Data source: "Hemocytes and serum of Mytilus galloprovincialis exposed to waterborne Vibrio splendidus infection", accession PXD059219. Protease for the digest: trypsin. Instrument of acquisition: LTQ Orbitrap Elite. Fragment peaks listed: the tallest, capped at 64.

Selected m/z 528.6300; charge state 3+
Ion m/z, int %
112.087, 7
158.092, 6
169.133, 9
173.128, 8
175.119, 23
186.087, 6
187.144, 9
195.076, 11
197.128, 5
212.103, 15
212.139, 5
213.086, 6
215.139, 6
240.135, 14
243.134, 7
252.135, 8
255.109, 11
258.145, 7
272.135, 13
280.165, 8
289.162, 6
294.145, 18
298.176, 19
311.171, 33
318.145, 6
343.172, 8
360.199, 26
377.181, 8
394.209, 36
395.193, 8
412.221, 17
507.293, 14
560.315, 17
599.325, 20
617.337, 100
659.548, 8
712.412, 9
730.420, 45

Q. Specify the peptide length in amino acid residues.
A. Peptide length = 15 residues.

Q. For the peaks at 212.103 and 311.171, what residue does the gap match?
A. The match is valine (V): gap 99.068, residue mass 99.068.

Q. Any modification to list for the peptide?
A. No modification to report.

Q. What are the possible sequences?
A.
1. NPVTIETVLGSIANR	99%

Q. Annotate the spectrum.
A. 112.087 = Imm-R-NH3, 158.092 = y1-NH3, 169.133 = int. PV-CO, 175.119 = y1, 186.087 = int. AN, 187.144 = int. TI-CO, 195.076 = b2-NH3, 197.128 = int. PV, 212.103 = b2, 215.139 = int. TI, 240.135 = int. LGS-H2O, 243.134 = int. IE, 258.145 = int. LGS, 272.135 = y2-NH3, 280.165 = int. PVT-H2O, 289.162 = y2, 294.145 = b3-NH3, 298.176 = int. PVT, 311.171 = b3, 343.172 = y3-NH3, 360.199 = y3, 394.209 = b4-H2O, 395.193 = b4-NH3, 412.221 = b4, 507.293 = b5-H2O, 560.315 = y5, 599.325 = y6-H2O, 617.337 = y6, 712.412 = y7-H2O, 730.420 = y7